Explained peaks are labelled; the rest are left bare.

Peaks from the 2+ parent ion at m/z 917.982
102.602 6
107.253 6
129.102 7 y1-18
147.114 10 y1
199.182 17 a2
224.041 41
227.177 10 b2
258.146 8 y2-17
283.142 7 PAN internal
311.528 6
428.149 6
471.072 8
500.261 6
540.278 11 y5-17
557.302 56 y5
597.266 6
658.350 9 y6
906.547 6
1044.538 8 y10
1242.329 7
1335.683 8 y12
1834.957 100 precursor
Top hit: LLDGTYKVDTATPANQK
Confidence: 90%
Modifications: none
Chemical formula: C80H131N21O28
Monoisotopic mass: 1833.9472 Da
Share of listed intensity explained: 72%
Observed mass: 1833.949 Da
Stretches of unproven order: D3-T5, Y6-K7, V8-A11, P13-Q16

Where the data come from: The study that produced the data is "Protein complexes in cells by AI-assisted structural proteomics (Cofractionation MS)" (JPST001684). Derived from Bacillus subtilis subsp. subtilis str. 168. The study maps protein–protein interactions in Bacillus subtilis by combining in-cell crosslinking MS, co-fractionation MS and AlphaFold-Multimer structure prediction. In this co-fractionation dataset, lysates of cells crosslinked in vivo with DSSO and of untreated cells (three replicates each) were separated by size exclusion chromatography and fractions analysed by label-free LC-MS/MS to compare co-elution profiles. Conditions of this sample: strain: 168. Proteolytic enzyme: trypsin. Acquired on Q Exactive.